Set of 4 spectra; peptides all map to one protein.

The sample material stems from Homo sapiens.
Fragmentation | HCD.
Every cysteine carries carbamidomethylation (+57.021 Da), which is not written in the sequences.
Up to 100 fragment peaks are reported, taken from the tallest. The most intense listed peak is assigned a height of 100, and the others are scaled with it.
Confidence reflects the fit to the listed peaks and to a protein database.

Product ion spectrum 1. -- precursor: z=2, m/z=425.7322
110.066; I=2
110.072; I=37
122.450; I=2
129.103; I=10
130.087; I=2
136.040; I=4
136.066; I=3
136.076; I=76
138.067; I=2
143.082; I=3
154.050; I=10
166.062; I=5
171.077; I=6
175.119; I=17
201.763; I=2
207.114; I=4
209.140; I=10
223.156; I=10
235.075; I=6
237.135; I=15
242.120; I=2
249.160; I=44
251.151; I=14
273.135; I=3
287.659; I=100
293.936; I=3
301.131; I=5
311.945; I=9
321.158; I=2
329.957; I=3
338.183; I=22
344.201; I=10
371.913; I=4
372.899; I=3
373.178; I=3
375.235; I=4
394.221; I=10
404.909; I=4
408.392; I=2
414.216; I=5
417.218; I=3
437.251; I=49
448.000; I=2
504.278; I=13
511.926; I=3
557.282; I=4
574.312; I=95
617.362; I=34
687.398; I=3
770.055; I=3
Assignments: y1 +R at 175.12 | y2 +Y at 338.18 | y3 +V at 437.25 | y4 +H at 574.31 | y4(2+) at 287.66 | y5 +I at 687.40 | y5(2+) at 344.20 | b3 +YIH at 414.22 | y2-NH3 at 321.16 | y4-NH3 at 557.28 | a2 at 249.16 | parent-NH3(2+) at 417.22 | int. HV-CO at 209.14 | int. IH-CO at 223.16 | int. HV at 237.14 | int. IH at 251.15 | H immonium at 110.07 | Y immonium at 136.08
Interpretation: YIHVYR
Confidence in the match: confident

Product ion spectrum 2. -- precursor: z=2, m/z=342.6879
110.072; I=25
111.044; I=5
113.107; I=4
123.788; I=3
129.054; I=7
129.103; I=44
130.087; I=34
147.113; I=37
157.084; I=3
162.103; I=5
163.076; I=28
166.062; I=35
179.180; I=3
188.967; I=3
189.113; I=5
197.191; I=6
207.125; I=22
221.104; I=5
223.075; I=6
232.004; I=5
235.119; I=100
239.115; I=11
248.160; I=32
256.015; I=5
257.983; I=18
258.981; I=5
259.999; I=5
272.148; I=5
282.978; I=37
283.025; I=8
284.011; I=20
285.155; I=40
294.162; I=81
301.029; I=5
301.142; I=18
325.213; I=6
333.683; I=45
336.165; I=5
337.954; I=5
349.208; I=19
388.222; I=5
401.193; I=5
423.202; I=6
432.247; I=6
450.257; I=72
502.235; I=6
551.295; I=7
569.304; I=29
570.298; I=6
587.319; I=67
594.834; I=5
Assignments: y1 +K at 147.11 | y2 +T at 248.16 | y3 +T at 349.21 | y4 +T at 450.26 | y5 +H at 587.32 | y5(2+) at 294.16 | b2 +PH at 235.12 | b3 +T at 336.17 | y1-H2O at 129.10 | y1-NH3 at 130.09 | y4-H2O at 432.25 | y5-H2O at 569.30 | y5-H2O(2+) at 285.16 | a2 at 207.13 | parent-H2O(2+) at 333.68 | int. HT-H2O at 221.10 | int. HT at 239.12 | H immonium at 110.07
Interpretation: PHTTTK
Confidence in the match: confident

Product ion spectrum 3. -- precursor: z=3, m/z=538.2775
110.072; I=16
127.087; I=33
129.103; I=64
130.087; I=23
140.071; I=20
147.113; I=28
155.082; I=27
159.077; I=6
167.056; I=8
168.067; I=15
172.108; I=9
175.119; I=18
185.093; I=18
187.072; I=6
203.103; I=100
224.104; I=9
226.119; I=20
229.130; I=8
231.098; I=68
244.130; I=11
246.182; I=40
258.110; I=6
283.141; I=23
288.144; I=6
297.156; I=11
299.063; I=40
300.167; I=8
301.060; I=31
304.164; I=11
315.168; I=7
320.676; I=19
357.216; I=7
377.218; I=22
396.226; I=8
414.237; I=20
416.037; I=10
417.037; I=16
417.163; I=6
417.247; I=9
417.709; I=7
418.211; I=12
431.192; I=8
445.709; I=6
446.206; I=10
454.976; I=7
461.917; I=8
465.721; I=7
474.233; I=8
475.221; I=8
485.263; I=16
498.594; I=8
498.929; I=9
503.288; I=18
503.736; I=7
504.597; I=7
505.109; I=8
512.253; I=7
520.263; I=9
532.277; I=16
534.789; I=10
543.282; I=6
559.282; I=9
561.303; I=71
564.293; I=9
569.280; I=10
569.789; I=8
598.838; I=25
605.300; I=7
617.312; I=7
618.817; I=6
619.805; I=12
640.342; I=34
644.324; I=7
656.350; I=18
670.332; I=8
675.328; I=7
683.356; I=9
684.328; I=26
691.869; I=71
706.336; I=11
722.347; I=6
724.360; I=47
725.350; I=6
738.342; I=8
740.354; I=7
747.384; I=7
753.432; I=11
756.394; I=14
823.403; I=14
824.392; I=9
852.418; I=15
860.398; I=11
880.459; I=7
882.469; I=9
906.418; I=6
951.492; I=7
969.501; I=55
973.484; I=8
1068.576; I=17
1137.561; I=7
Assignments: y1 +K at 147.11 | y2 +V at 246.18 | y4 +QE at 503.29 | y5 +H at 640.34 | y5(2+) at 320.68 | y6 +L at 753.43 | y6(2+) at 377.22 | y7 +E at 882.47 | y8 +S at 969.50 | y9 +V at 1068.58 | y9(2+) at 534.79 | y10(2+) +K at 598.84 | y11(2+) +D at 656.35 | y12(2+) +A at 691.87 | y13(2+) +E at 756.39 | y13(3+) at 504.60 | b2 +TE at 231.10 | b4 +AD at 417.16 | b6 +KV at 644.32 | b8 +SE at 860.40 | b9 +L at 973.48 | b11(2+) +HQ at 619.81 | b12(2+) +E at 684.33 | y1-H2O at 129.10 | y1-NH3 at 130.09 | y3-H2O at 357.22 | y8-H2O at 951.49 | y12-NH3(2+) at 683.36 | y13-H2O(2+) at 747.38 | b12-H2O(2+) at 675.33 | b13-NH3(2+) at 725.35 | a2 at 203.10 | parent-H2O(3+) at 532.28 | int. AD-CO at 159.08 | int. AD at 187.07 | int. DK at 244.13 | int. QE at 258.11 | int. ADK at 315.17 | int. ADKV at 414.24 | H immonium at 110.07
Interpretation: TEADKVSELHQEVK
Confidence in the match: confident

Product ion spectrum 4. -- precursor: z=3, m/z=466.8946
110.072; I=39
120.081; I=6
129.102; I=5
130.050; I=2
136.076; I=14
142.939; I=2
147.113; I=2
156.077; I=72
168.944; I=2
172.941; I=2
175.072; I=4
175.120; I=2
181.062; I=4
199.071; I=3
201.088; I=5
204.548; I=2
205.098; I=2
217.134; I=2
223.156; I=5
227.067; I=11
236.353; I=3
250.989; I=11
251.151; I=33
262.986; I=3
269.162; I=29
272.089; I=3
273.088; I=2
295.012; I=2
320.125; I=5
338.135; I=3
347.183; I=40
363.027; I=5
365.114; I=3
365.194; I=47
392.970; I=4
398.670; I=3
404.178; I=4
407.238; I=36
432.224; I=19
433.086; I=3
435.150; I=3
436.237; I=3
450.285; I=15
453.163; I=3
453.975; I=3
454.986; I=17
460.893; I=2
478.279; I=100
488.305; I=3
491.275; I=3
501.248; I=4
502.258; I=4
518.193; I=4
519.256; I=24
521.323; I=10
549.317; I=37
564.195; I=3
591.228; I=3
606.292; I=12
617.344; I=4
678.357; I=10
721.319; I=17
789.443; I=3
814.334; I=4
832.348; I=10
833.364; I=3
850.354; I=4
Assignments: y1 +H at 156.08 | y2 +I at 269.16 | y3 +Y at 432.22 | y4 +S at 519.26 | y5 +S at 606.29 | y6 +N[Deamidated] at 721.32 | y7 +E at 850.35 | b2 +HL at 251.15 | b3 +N at 365.19 | b4 +L at 478.28 | b5 +A at 549.32 | b6 +E at 678.36 | y4-H2O at 501.25 | y7-H2O at 832.35 | b3-H2O at 347.18 | a2 at 223.16 | a4 at 450.29 | a5 at 521.32 | parent-H2O(3+) at 460.89 | int. SS at 175.07 | int. AE at 201.09 | int. SSY-H2O at 320.13 | int. SSY at 338.14 | int. N[Deamidated]SSY at 453.16 | H immonium at 110.07 | Y immonium at 136.08
Interpretation: HLNLAEN[Deamidated]SSYIH
Confidence in the match: confident

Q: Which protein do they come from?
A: Protein kinase C and casein kinase substrate in neurons protein 1 (PACSIN1, Q9BY11).

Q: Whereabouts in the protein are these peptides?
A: TEADKVSELHQEVK (89-102), HLNLAENSSYIH (255-266), YIHVYR (264-269), PHTTTK (310-315).

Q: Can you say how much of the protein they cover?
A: Coverage 8% (35/444 residues).